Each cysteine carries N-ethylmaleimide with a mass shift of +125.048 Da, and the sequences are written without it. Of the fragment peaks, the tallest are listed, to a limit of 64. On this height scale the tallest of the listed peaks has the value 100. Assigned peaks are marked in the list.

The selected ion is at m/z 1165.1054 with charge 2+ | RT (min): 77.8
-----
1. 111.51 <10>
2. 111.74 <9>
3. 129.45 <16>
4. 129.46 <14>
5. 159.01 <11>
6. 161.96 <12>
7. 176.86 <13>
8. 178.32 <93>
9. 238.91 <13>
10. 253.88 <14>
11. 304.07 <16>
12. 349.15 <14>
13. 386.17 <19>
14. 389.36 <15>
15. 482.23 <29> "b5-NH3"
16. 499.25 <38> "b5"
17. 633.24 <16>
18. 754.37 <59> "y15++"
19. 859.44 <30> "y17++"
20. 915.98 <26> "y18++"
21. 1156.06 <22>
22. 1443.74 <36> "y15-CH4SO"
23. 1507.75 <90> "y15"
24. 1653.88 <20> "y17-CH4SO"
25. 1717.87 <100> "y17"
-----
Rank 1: IDGNVLPIPM(+15.99)ATTEGALVASTSR (confidence 60%); else none of these (confidence 40%)
Neutral mass: 2328.196 Da

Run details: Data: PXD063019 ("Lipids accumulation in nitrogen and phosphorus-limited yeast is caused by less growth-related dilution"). The study covers Yarrowia lipolytica and Rhodotorula toruloides. Protease: trypsin. Fragmentation: HCD.